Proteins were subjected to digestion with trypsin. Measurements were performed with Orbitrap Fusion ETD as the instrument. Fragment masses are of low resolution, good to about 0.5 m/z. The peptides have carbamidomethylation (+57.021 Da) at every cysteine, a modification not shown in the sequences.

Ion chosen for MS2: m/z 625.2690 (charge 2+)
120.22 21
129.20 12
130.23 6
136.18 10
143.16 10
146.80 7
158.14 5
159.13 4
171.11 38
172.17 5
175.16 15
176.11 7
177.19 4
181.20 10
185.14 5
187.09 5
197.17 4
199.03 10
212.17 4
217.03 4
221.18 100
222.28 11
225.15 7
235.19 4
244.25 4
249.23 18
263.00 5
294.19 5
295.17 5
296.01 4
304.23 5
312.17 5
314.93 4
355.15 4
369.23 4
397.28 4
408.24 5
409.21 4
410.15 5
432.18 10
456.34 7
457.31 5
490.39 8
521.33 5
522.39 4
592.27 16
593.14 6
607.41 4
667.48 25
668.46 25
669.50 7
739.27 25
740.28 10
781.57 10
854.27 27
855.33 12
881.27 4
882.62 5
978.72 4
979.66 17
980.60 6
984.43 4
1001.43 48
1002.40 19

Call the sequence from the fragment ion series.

In neutral form, the 2+ precursor at m/z 625.2690 has a mass of 1248.523 Da.

Start at 19.018 (water plus a proton) and follow the y series from the C-terminus:
y1 175.16: +156.14 = R
y2 304.23: +129.07 = E
y3 432.18: +127.95 = K/Q
y4 592.27: +160.09 = C(+57.02)
y5 739.27: +147.00 = F
y6 854.27: +115.00 = D
y7 1001.43: +147.16 = F
Taking the last y ion from MH+ leaves 248.10 = a gap consistent with F + T, or M(+15.99) + T

Result: {248.10}FDFC(K/Q)ER, incomplete where a mass is shown.

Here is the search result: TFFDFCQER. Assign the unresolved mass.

- TF: calculated 248.116, observed 248.10
Whole peptide: calculated 1248.523 Da, measured 1248.523.

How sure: 99%
Fragment matches:
y1: 175.16
y2: 304.23
y3: 432.18
y4: 592.27
y5: 739.27
y6: 854.27
y7: 1001.43
b2: 249.23
y1-17: 158.14
y7-17: 984.43
a2: 221.18
imm. F: 120.22
y4 iso1: 593.14
y5 iso1: 740.28
y6 iso1: 855.33
y7 iso1: 1002.40